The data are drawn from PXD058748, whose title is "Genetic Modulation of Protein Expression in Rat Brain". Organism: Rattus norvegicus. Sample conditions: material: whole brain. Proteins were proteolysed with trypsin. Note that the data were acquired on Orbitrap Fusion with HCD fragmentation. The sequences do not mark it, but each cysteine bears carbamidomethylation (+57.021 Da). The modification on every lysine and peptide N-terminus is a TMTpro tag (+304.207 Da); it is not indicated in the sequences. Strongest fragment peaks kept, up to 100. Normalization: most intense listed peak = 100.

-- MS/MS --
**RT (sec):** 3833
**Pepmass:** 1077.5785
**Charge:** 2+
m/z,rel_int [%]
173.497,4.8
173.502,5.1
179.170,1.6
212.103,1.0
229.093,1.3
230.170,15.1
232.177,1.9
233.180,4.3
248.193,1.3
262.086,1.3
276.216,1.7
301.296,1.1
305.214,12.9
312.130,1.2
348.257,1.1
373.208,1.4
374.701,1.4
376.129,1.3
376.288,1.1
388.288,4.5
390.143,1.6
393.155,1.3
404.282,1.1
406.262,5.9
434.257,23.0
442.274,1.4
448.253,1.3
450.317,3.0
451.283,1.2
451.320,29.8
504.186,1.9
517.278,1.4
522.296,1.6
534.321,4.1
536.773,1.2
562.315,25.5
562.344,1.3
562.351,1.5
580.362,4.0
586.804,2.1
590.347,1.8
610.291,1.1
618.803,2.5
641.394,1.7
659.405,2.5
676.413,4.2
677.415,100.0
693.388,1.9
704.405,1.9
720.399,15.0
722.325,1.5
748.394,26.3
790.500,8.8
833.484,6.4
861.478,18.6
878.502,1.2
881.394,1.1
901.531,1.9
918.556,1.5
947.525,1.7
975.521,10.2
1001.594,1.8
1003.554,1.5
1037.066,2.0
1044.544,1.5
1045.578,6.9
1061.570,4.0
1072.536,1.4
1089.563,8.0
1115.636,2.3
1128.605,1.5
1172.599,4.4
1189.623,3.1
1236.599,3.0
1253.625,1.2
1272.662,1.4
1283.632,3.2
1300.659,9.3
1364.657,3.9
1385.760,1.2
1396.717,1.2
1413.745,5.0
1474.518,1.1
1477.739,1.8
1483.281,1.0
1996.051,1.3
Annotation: 677.415 (y3), 451.320 (y1), 748.394 (b3), 562.315 (b2), 434.257 (b1), 861.478 (b4), 720.399 (a3), 305.214 (cleaved tag), 975.521 (b5), 1300.659 (b8-CH4SO), 790.500 (y4), 1089.563 (b6), 1045.578 (precursor-CH4SO++), 833.484 (a4), 406.262 (a1), 1413.745 (b9-CH4SO), 1172.599 (b7-CH4SO), 534.321 (a2), 580.362 (y2), 1061.570 (a6), 1364.657 (b8), 1236.599 (b7), 659.405 (y3-H2O), 1115.636 (y7-CH4SO), 901.531 (y5-NH3), 504.186 (int. NNM[Oxidation]Q), 1001.594 (y6-CH4SO), 1477.739 (b9), 947.525 (a5), 390.143 (int. NM[Oxidation]Q), 918.556 (y5), 562.351 (y2-H2O), 1072.536 (b6-NH3), 262.086 (int. NM[Oxidation]), 376.129 (int. NNM[Oxidation]), 229.093 (int. NN)
Best match: EQWLNNM[Oxidation]QIPEK - 99%
Mass error: -0.5 ppm; Matched intensity: 77%; Bond coverage: 11 of 11; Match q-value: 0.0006; Protein: Spectrin beta chain (Sptbn1, A6JQC5); Order not fixed by the main ion series: none